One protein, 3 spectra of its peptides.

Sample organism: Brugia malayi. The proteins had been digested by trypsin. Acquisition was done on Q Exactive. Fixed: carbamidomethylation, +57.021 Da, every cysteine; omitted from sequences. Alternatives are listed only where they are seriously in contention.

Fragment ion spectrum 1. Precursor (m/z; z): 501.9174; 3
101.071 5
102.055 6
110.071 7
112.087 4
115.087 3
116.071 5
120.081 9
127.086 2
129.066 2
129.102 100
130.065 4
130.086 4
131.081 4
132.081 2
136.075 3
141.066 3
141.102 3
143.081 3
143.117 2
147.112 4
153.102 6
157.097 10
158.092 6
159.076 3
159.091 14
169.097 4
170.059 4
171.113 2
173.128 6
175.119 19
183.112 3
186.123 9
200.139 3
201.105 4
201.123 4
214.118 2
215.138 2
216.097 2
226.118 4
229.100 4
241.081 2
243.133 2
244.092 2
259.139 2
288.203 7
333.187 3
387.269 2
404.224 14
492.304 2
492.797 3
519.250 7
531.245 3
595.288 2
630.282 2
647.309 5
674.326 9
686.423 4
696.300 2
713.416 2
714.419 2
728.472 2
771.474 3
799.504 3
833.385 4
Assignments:
| m/z | ion |
|---|---|
| 175.119 | y1 |
| 333.187 | y3 |
| 404.224 | y4 |
| 519.250 | y5 |
| 647.309 | y6 |
| 833.385 | y7 |
| 531.245 | y9^2 |
| 595.288 | y10^2 |
| 674.326 | y12^2 |
| 157.097 | b2 |
| 158.092 | y1-NH3 |
| 259.139 | y2-NH3 |
| 630.282 | y6-NH3 |
| 226.118 | b3-H2O |
| 129.102 | a2 |
| 129.066 | AG internal |
| 131.081 | SA-CO internal |
| 141.066 | SA-H2O internal |
| 159.076 | SA internal |
| 200.139 | AK internal |
| 201.105 | PM-CO internal |
| 216.097 | QD-CO internal |
| 229.100 | PM internal |
| 244.092 | QD internal |
| 101.071 | imm. Q |
| 112.087 | imm. R-NH3 |
| 159.091 | imm. W |
Best hit: GVSAKPMWQDAGTR (0.99)

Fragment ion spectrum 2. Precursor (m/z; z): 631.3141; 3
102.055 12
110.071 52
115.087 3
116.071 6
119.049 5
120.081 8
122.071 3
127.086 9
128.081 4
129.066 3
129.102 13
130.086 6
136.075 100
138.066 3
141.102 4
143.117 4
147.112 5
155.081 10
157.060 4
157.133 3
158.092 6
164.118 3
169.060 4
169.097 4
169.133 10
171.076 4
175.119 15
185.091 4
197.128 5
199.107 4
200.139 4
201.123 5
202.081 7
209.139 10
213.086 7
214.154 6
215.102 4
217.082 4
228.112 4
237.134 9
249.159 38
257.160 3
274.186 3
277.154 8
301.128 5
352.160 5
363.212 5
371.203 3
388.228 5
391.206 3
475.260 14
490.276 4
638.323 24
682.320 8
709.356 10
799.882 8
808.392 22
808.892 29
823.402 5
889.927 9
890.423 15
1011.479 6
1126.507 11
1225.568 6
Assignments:
| m/z | ion |
|---|---|
| 175.119 | y1 |
| 274.186 | y2 |
| 388.228 | y3 |
| 475.260 | y4 |
| 638.323 | y5 |
| 709.356 | y6 |
| 823.402 | y7 |
| 1011.479 | y9 |
| 1126.507 | y10 |
| 1225.568 | y11 |
| 808.392 | y15^2 |
| 889.927 | y16^2 |
| 277.154 | b2 |
| 158.092 | y1-NH3 |
| 257.160 | y2-NH3 |
| 371.203 | y3-NH3 |
| 799.882 | y15-NH3^2 |
| 249.159 | a2 |
| 127.086 | GP-CO internal |
| 155.081 | GP internal |
| 169.133 | PV-CO internal |
| 197.128 | PV internal |
| 202.081 | SN internal |
| 209.139 | VH-CO internal |
| 215.102 | VD internal |
| 217.082 | DT internal |
| 237.134 | VH internal |
| 352.160 | HVD internal |
| 391.206 | GPVH internal |
| 110.071 | imm. H |
| 136.075 | imm. Y |
| 808.892 | y15^2+i |
| 890.423 | y16^2+i |
Best hit: LYGPVHVDTSNAYSNVR (0.99)

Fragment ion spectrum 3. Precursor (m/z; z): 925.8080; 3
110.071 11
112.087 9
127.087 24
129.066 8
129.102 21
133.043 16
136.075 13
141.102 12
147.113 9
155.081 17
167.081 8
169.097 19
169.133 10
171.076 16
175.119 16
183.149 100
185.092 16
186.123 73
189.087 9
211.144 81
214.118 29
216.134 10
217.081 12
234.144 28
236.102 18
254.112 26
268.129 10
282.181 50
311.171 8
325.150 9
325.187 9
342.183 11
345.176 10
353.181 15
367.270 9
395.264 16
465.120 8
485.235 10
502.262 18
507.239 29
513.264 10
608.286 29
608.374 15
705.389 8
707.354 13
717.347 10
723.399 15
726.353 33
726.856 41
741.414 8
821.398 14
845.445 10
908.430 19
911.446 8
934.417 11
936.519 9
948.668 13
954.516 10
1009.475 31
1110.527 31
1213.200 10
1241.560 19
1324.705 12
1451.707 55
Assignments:
| m/z | ion |
|---|---|
| 147.113 | y1 |
| 234.144 | y2 |
| 507.239 | y5 |
| 608.286 | y6 |
| 707.354 | y7 |
| 821.398 | y8 |
| 908.430 | y9 |
| 1009.475 | y10 |
| 1110.527 | y11 |
| 1241.560 | y12 |
| 1451.707 | y14 |
| 726.353 | y14^2 |
| 911.446 | y18^2 |
| 214.118 | b2 |
| 311.171 | b3 |
| 608.374 | b6 |
| 954.516 | b10 |
| 1324.705 | b14 |
| 129.102 | y1-H2O |
| 216.134 | y2-H2O |
| 345.176 | y3-H2O |
| 717.347 | y14-H2O^2 |
| 936.519 | b10-H2O |
| 186.123 | a2 |
| 167.081 | PS-H2O internal |
| 171.076 | TS-H2O internal |
| 183.149 | PI-CO internal |
| 185.092 | PS internal |
| 189.087 | TS internal |
| 211.144 | PI internal |
| 217.081 | ES internal |
| 282.181 | PIA internal |
| 342.183 | PLM internal |
| 395.264 | PIAL internal |
| 726.856 | y14^2+i |
Best hit: NVPIALGTSTPSSVPLMTTSNVTSGESK (0.99)

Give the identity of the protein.
Bm7673 (Bm7673, A0A0K0JTD0).

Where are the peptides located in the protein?
NVPIALGTSTPSSVPLMTTSNVTSGESK (220-247), LYGPVHVDTSNAYSNVR (248-264), GVSAKPMWQDAGTR (279-292).

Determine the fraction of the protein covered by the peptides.
Out of 396 residues, 59; that is 15%.